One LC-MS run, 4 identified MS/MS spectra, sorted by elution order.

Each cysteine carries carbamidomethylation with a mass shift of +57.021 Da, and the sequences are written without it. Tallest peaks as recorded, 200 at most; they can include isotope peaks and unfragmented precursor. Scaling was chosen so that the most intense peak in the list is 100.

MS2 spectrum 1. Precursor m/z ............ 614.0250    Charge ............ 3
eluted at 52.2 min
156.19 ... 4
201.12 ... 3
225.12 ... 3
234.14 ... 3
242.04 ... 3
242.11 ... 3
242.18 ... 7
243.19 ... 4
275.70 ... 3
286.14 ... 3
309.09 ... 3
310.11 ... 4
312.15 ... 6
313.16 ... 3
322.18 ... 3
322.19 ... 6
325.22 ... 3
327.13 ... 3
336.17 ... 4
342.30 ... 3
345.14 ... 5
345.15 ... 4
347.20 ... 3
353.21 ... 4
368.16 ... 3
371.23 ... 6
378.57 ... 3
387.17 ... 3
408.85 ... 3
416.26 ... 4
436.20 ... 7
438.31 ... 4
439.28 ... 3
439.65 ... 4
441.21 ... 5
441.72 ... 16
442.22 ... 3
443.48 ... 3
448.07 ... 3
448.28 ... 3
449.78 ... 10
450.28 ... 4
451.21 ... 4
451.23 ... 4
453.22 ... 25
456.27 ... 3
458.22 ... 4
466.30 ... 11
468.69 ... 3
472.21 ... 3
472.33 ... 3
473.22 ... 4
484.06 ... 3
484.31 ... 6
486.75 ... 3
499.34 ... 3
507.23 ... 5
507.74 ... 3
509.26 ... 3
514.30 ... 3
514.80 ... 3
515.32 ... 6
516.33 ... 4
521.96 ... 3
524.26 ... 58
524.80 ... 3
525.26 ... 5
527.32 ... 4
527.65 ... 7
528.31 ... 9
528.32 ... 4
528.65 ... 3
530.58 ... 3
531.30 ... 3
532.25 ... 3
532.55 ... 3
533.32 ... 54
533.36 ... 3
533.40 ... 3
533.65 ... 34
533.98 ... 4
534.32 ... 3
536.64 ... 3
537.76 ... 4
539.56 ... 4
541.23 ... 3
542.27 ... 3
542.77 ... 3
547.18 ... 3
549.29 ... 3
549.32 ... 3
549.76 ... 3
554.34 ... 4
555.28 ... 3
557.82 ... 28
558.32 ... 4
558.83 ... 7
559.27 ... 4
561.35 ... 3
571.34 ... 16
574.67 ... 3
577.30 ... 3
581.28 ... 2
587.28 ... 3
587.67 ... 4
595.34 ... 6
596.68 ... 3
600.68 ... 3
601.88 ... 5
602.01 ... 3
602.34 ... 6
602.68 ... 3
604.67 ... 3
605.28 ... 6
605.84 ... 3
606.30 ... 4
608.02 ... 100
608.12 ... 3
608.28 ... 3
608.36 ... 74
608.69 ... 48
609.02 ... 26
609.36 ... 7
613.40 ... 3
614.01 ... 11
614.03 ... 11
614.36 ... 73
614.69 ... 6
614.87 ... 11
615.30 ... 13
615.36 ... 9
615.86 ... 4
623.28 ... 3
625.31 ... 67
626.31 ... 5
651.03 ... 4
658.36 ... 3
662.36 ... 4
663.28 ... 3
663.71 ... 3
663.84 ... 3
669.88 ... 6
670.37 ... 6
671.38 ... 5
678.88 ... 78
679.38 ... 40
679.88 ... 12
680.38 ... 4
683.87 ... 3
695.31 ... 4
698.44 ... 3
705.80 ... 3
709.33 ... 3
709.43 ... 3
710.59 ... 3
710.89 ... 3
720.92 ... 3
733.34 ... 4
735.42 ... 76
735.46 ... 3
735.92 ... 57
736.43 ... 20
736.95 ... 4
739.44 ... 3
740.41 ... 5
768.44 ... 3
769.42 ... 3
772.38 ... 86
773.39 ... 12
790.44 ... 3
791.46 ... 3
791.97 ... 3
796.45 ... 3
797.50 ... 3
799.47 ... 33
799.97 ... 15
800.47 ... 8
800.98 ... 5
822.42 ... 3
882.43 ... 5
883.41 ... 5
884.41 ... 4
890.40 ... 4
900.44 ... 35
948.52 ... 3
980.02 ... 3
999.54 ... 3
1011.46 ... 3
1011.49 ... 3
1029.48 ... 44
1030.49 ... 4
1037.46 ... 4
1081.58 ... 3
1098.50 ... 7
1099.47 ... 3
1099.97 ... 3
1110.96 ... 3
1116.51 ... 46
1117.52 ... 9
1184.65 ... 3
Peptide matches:
1. EIKIEISELNRVIQR - very high
Mods: none
Chemical formula: C80H142N24O25
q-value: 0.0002
Neutral mass: 1839.053 Da
Interpreted peaks:
608.02 → precursor-H2O+++
678.88 → y11++
735.42 → y12++
608.36 → precursor-H2O+++ iso1
735.92 → y12++ iso1
533.32 → y13+++
608.69 → precursor-H2O+++ iso2
679.38 → y11++ iso1
533.65 → y13+++ iso1
799.47 → y13++
557.82 → y9++
609.02 → precursor-H2O+++ iso3
736.43 → y12++ iso2
799.97 → y13++ iso1
679.88 → y11++ iso2
466.30 → b4-H2O
449.78 → y7++
528.31 → b9++
800.47 → y13++ iso2
515.32 → y4
669.88 → y11-H2O++
371.23 → b3
484.31 → b4
595.34 → b5-H2O
670.37 → y11-NH3++
800.98 → y13++ iso3
353.21 → b3-H2O
533.98 → y13+++ iso2
450.28 → y7++ iso1
680.38 → y11++ iso3
416.26 → y3
605.84 → y10-NH3++
534.32 → y13+++ iso3
234.14 → b4-NH3++
796.45 → b7-NH3
514.80 → y8++ iso1
768.44 → y6-NH3
225.12 → b2-H2O
514.30 → y8++

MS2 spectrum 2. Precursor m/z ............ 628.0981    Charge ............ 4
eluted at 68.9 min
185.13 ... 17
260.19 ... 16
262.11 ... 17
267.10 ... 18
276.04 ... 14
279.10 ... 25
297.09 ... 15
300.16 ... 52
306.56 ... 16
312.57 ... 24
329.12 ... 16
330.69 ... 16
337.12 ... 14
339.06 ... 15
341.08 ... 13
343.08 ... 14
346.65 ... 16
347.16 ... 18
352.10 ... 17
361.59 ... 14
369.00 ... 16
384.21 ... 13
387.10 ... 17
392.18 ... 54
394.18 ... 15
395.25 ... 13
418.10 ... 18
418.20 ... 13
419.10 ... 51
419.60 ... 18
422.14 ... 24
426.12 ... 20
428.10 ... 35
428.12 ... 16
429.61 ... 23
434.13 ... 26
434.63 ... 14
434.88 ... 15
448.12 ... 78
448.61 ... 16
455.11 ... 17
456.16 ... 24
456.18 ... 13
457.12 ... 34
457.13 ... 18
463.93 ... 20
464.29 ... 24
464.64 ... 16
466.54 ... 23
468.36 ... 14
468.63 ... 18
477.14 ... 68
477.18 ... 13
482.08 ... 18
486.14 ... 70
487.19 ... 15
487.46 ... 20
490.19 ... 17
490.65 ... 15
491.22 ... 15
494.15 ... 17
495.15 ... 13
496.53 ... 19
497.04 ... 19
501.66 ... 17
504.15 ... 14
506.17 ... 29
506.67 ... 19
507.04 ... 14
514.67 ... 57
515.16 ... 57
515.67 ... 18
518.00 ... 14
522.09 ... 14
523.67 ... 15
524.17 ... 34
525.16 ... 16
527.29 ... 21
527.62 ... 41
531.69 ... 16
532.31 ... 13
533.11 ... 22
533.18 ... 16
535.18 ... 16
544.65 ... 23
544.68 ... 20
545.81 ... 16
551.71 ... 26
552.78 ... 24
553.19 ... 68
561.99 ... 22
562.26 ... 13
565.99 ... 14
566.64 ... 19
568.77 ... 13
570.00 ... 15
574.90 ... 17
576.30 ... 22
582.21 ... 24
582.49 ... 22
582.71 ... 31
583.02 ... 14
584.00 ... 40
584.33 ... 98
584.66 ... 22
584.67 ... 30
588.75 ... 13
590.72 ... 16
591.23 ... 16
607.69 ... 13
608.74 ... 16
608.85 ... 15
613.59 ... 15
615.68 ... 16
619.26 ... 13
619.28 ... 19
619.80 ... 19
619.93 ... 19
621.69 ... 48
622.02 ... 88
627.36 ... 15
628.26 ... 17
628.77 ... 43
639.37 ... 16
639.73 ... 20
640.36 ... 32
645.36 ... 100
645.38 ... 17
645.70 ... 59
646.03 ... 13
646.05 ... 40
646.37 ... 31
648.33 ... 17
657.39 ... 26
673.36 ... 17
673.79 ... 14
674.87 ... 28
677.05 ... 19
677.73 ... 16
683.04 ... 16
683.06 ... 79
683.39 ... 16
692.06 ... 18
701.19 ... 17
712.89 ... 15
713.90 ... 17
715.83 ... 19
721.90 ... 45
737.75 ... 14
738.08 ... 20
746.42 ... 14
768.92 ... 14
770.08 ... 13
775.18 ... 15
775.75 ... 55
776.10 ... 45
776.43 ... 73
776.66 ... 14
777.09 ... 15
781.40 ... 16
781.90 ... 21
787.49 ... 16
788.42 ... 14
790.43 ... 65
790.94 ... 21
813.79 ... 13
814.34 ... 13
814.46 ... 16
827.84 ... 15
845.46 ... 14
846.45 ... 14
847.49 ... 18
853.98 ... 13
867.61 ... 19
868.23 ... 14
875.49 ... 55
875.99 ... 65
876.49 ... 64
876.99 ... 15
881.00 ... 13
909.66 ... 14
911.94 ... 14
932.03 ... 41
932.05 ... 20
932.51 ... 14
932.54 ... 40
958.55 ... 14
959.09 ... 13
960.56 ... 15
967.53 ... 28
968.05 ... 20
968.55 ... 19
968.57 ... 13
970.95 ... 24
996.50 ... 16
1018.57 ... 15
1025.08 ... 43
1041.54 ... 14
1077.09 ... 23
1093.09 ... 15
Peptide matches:
1. ALDYLAIGIHELAAISERRIER - high
Mods: none
Chemical formula: C111H185N33O33
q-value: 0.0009
Neutral mass: 2508.363 Da
Interpreted peaks:
645.36 → y17+++
622.02 → y16+++ iso1
683.06 → y18+++
875.99 → y15++ iso1
790.43 → y13++
876.49 → y15++ iso2
645.70 → y17+++ iso1
775.75 → y20+++
875.49 → y15++
392.18 → LDY internal
300.16 → b3
621.69 → y16+++
721.90 → y12++
932.03 → y16++
584.00 → y15+++
932.54 → y16++ iso1
967.53 → y17++
657.39 → y11++
576.30 → b5
527.29 → y13+++
185.13 → b2
683.39 → y18+++ iso1
876.99 → y15++ iso3
712.89 → y12-H2O++
958.55 → y17-H2O++
646.03 → y17+++ iso2

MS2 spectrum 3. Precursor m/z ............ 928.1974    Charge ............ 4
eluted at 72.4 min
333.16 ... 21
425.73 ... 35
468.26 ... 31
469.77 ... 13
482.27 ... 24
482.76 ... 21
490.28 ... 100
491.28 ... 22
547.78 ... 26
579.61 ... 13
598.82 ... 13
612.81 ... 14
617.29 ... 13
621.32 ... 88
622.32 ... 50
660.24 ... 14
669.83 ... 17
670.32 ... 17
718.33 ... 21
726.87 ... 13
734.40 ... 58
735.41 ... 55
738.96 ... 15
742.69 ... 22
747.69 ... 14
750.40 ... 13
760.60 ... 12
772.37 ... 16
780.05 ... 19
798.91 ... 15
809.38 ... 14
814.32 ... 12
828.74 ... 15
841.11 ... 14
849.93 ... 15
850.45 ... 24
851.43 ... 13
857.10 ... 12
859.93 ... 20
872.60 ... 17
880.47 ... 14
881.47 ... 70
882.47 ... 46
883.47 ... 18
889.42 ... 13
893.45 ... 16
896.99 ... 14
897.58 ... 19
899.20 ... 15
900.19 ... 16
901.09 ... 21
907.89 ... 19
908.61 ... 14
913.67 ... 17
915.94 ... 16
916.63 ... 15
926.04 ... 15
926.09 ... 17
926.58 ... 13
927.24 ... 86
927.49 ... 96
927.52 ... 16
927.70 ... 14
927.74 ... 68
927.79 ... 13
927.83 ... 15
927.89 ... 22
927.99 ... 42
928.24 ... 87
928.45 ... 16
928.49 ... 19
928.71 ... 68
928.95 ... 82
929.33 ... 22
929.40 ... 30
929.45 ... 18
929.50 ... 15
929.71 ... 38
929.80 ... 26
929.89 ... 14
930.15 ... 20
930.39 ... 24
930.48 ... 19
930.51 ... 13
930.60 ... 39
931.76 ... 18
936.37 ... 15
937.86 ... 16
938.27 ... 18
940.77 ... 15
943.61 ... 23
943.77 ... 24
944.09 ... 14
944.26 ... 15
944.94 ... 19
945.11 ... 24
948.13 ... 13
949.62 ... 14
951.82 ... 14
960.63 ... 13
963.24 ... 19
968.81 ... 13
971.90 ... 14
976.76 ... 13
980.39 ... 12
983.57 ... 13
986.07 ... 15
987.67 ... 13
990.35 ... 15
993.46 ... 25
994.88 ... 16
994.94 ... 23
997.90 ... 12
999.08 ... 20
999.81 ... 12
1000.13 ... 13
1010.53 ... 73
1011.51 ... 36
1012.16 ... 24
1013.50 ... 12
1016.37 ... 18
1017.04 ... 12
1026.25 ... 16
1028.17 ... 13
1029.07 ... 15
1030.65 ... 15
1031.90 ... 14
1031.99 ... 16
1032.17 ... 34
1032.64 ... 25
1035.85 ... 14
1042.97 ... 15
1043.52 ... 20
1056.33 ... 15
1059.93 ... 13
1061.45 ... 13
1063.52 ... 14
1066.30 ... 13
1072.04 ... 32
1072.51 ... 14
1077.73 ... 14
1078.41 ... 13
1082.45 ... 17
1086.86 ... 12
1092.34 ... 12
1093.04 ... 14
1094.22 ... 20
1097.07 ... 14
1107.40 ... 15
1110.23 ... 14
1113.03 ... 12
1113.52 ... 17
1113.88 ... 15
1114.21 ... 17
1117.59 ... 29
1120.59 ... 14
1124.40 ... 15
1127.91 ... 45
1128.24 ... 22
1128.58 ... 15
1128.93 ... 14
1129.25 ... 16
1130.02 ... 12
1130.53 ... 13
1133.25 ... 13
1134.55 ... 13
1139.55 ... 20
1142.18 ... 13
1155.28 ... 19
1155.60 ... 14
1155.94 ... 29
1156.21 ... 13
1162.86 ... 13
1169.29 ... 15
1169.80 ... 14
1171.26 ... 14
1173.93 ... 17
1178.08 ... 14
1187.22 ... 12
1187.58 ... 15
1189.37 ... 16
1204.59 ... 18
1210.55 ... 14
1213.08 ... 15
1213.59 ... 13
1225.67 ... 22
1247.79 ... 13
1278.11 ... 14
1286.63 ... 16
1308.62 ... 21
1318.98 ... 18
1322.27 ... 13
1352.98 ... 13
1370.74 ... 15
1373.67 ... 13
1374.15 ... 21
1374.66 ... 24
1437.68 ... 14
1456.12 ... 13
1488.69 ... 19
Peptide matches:
1. NEKVIEHIMEDLDTNADKQLSFEEFIMLMAR - high
Mods: none
Chemical formula: C161H257N41O53S3
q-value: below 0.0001
Neutral mass: 3708.760 Da
Interpreted peaks:
490.28 → y4
621.32 → y5
1010.53 → y8
881.47 → y7
734.40 → y6
735.41 → y6 iso1
622.32 → y5 iso1
882.47 → y7 iso1
425.73 → b7++
547.78 → b9++
943.77 → b24+++
850.45 → b7
482.27 → b8++
1374.66 → y23++ iso1
491.28 → y4 iso1
1374.15 → y23++
1308.62 → y22++
1139.55 → y9
1488.69 → b25++
669.83 → b11++
1286.63 → y10
798.91 → y13-H2O++
1178.08 → y20-NH3++
1072.51 → y18++
1063.52 → y18-H2O++
1373.67 → y11
1013.50 → y17-NH3++
999.81 → y25+++

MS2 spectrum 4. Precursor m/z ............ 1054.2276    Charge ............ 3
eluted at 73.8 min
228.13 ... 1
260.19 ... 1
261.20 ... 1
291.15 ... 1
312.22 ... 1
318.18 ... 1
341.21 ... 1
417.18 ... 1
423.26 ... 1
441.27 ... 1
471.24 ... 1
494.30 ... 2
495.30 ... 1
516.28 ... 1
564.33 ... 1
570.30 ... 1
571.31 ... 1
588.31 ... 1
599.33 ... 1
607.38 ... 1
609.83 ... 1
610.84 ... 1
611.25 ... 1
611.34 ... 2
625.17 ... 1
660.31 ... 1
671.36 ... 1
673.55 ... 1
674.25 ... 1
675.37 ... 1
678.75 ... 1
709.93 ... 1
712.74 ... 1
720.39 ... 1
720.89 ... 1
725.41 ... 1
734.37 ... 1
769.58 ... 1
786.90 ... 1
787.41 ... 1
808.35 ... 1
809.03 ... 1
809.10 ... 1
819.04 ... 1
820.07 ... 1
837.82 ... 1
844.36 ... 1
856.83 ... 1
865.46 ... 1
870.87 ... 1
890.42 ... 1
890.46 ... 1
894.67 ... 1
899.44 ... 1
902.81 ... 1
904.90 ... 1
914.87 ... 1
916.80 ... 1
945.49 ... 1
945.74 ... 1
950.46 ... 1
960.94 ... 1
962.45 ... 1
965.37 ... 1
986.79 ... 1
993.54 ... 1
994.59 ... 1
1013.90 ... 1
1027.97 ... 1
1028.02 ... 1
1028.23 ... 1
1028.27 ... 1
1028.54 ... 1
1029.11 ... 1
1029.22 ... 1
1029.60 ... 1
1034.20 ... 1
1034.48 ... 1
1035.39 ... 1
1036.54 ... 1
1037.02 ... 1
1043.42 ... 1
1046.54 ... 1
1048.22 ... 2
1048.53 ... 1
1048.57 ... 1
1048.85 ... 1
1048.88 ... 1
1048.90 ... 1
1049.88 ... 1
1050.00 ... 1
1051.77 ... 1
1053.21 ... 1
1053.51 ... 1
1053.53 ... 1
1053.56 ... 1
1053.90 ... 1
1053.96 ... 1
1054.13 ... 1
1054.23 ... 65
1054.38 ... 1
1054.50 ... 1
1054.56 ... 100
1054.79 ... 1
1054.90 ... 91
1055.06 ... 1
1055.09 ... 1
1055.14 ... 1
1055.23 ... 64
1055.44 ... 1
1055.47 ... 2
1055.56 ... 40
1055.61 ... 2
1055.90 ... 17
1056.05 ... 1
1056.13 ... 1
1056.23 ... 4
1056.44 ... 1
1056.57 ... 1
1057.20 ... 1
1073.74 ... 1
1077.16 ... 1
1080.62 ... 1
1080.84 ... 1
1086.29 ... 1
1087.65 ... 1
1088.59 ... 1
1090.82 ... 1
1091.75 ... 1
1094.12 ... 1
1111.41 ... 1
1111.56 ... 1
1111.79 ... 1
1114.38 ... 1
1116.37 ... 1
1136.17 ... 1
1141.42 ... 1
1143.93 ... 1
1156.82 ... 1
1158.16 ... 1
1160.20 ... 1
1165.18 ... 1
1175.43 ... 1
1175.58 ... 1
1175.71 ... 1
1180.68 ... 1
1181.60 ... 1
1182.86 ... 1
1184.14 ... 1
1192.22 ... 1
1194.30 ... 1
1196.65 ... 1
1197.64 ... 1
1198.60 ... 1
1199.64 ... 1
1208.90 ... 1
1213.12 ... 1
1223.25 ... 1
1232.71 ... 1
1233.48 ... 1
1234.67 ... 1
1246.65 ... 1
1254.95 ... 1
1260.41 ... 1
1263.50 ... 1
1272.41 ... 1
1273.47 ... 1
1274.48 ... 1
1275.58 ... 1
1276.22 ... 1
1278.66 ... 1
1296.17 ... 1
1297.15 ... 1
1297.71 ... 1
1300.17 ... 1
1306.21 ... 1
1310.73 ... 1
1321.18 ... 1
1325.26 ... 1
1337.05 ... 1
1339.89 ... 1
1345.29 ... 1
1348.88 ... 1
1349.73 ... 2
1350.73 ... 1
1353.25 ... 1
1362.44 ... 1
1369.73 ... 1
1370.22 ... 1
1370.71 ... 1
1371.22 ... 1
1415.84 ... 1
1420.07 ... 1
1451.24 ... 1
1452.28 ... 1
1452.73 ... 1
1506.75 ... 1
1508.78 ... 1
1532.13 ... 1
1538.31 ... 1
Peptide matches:
1. VLDELTLARADLEMQIENLKEELAYLK - high
Mods: none
Chemical formula: C140H234N34O46S
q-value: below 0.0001
Neutral mass: 3159.661 Da
Interpreted peaks:
1054.56 → precursor+++ iso1
1054.90 → precursor+++ iso2
1054.23 → precursor+++
494.30 → y4
1349.73 → y11
1048.22 → precursor-H2O+++
1350.73 → y11 iso1
1197.64 → b11
1310.73 → b12
260.19 → y2
671.36 → b6
865.46 → y7
1451.24 → b25++
607.38 → y5
720.39 → b13++
675.37 → y11++
423.26 → y3
1028.02 → b18++
599.33 → b11++
720.89 → b13++ iso1
1213.12 → b21++
495.30 → y4 iso1

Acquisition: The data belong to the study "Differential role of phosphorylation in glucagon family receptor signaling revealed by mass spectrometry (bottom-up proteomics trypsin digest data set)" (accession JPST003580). The sample was sourced from Homo sapiens. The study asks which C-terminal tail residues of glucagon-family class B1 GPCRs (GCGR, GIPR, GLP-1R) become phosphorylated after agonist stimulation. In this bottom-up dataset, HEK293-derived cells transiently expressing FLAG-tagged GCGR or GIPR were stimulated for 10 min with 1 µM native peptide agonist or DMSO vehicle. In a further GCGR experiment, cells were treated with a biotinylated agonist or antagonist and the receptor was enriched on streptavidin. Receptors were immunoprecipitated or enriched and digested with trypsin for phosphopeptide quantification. The sample: strain: FreeStyle 293-F; material: cells; treatment: glucagon (1-29); dose: 1 µM; time: 10 min. Digestion protease: trypsin.